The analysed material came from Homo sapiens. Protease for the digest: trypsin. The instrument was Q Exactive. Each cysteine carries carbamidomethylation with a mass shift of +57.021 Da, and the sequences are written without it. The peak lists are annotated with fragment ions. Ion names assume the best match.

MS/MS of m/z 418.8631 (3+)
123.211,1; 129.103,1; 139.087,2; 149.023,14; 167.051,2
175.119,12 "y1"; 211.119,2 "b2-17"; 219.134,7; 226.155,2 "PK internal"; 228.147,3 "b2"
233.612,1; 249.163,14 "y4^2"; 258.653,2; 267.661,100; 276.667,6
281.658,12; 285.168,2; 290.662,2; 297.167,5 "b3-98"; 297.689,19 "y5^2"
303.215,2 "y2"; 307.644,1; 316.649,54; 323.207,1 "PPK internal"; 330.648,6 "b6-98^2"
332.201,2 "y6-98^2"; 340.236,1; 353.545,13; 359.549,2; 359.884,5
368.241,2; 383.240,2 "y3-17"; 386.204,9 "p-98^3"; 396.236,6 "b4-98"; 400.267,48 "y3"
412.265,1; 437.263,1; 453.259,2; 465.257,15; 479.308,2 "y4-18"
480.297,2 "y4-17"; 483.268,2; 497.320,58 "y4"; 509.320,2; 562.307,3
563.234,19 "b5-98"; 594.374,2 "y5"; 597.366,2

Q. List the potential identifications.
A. ARS[Phospho]VS[Phospho]PPPKR (confidence 99%)